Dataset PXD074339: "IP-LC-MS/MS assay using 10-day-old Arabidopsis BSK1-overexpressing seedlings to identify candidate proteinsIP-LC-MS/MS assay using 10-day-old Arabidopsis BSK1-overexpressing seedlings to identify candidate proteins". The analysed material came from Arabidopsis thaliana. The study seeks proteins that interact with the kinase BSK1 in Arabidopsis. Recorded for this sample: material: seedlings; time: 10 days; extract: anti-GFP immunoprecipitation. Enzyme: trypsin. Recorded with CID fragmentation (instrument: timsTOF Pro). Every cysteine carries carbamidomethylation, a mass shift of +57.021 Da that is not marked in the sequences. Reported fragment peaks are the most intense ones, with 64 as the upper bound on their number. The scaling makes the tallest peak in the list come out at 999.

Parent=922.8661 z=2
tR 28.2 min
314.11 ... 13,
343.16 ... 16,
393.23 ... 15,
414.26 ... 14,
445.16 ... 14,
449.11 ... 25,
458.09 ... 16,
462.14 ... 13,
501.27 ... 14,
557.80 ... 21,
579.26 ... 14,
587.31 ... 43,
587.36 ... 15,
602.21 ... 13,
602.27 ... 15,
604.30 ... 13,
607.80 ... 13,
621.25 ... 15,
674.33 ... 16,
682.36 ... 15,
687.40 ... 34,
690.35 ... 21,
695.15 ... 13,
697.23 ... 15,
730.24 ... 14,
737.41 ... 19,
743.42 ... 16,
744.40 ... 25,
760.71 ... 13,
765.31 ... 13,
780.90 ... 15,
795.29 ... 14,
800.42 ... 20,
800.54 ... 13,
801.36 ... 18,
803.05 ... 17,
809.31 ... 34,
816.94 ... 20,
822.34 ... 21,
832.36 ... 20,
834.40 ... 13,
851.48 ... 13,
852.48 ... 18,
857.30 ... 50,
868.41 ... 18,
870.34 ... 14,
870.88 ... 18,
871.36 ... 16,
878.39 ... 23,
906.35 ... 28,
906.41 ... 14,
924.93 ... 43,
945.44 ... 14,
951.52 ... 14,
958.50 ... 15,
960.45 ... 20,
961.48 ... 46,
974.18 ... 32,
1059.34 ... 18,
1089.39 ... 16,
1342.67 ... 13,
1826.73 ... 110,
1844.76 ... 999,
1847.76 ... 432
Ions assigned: y3 393.23, y5 587.31, y7 743.42, y8 800.42, y9 960.45, y15^2+ 822.34, prec 1844.76
Match: GSGGDGCYMCGGVGHFAR [0.90]
Calculated mass: 1843.7189 Da
Precursor error: -0.7 ppm
Matched intensity: 42%
Neutral mass: 1843.718 Da
Residues the ladder does not order: G1-G3, G4-M9, G12-V13, G14-H15, F16-R18